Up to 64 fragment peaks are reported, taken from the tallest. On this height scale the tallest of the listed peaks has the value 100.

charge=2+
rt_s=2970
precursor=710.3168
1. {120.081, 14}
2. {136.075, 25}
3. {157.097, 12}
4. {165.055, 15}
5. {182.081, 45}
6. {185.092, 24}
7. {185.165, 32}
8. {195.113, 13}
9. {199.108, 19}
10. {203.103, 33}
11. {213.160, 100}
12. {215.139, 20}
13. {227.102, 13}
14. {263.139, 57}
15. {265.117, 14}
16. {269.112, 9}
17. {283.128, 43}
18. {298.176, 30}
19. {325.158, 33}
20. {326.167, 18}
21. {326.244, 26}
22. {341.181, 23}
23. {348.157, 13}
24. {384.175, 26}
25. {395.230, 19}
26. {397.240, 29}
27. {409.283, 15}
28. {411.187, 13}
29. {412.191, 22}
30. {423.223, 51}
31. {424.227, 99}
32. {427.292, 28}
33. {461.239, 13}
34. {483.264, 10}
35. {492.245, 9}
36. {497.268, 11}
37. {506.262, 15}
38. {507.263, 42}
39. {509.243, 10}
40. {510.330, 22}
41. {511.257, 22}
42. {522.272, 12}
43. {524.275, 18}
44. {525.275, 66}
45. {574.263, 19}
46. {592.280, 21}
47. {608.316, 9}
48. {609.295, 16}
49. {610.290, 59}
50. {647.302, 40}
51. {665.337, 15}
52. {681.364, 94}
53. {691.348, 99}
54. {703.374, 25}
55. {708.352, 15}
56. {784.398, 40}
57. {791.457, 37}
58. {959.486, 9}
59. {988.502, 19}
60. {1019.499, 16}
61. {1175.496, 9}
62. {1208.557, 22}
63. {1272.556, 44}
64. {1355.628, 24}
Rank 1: FPM[Oxidation]DEPISSHPF (90%)
PTMs: oxidation on M3 | Precursor error: +1.0 ppm | Bonds covered: 5 of 11 | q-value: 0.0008 | From protein: Mitogen-activated protein kinase 6 (MAPK6, Q16659) | Protein positions: 321-332 | Taxon: Homo sapiens
Peak identities: imm F (120.081); y_2 (263.139); y_5 (574.263); y_7 (784.398); y_10 (1175.496); y_11-64 (1208.557); y_11 (1272.556)

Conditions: Sample source (organism): Homo sapiens. Sample details: strain: C1R.B*35:01; material: B-lymphoblastoid cells; genotype: transfected with HLA-B*35:01; treatment: uninfected; extract: HLA class I peptides immunopurified with W6/32 antibody; fraction: pool 5. The workflow contained no protease digestion step. Instrument of acquisition: Q Exactive.